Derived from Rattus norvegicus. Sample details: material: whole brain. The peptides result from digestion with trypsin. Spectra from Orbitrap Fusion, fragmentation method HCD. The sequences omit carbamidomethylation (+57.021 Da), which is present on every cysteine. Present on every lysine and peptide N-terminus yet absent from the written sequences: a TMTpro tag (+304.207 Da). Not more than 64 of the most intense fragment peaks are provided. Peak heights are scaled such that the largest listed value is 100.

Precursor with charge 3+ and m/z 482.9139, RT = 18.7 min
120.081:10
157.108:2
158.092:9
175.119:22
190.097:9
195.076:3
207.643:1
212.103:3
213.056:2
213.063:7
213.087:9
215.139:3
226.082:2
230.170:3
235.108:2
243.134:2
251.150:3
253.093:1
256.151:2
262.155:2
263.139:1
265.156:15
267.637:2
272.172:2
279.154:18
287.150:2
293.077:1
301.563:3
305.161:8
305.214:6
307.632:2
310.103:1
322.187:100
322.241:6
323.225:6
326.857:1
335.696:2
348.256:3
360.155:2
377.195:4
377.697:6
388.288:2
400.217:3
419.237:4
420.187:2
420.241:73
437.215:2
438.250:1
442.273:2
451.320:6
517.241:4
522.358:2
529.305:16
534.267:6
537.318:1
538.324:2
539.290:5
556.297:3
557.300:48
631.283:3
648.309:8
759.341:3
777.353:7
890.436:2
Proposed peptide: DHLENPDFR, 99%
Mods: only the fixed ones
Calculated mass: 1445.7224 Da
Error: -1.7 ppm
Matched intensity: 77%
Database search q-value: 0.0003
From protein: 1-phosphatidylinositol 4,5-bisphosphate phosphodiesterase gamma-2 (Plcg2, P24135)
Residues: 945-953
Fragment matches:
mz,ion
120.08,Imm-F
157.11,y1-H2O
158.09,y1-NH3
175.12,y1
212.10,int. NP
213.09,int. PD
215.14,int. LE-CO
243.13,int. LE
251.15,int. HL
267.64,y4^2
279.15,b2^2
305.16,y2-NH3
305.21,whole tag
322.19,y2
335.70,b3^2
360.16,int. PDF
400.22,b4^2
420.19,y3-NH3
420.24,b1
437.22,y3
517.24,y4-NH3
529.31,a2
534.27,y4
539.29,b2-H2O
557.30,b2
631.28,y5-NH3
648.31,y5
759.34,y6-H2O
777.35,y6
890.44,y7